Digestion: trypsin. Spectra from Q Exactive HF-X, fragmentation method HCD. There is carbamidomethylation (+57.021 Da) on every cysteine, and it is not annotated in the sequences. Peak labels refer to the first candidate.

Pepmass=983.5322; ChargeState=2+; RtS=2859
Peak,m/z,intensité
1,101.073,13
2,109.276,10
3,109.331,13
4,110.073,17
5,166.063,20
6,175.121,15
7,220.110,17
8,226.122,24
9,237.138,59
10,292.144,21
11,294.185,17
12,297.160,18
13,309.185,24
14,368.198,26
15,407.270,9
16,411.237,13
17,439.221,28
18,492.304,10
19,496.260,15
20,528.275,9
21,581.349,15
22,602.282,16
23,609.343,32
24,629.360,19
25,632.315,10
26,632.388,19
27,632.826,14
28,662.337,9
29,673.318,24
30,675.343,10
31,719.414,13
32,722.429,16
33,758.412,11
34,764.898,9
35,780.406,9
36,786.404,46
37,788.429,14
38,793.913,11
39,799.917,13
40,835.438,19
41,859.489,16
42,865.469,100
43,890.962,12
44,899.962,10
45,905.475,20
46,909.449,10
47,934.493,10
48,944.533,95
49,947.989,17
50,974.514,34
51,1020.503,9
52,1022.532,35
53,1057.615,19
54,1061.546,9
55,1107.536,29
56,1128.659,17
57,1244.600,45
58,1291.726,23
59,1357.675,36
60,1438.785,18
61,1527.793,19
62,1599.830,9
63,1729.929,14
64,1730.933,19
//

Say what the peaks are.
294.185: y2
407.270: y3
632.388: y5
719.414: y6
944.533: y8
1057.615: y9
1128.659: y10
1291.726: y11
1438.785: y12
788.429: y13^2+
1729.929: y15
865.469: y15^2+
237.138: b2
528.275: b5
675.343: b6
909.449: b8
1022.532: b9
780.406: b14^2+
974.514: prec-H2O^2+
226.122: internal PQ
292.144: internal HPG
602.282: internal PGHFY
673.318: internal PGHFYA
101.073: immonium Q
110.073: immonium H
1730.933: y15 M+1

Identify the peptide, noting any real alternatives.
VHPGHFYALPQSPQLFK
Assignment confidence: 0.99
Apparently also in the isolation window: APQAAGIIHSDFEHGFIR/2 at m/z 983.51, with y1 175.121, b3 297.160, b4 368.198, b6 496.260, b7 609.343, y5 629.360, b8 722.429, b9 859.489, y7 905.475, y8 1020.503, b11 1061.546, y9 1107.536, y10 1244.600, y11 1357.675, y13 1527.793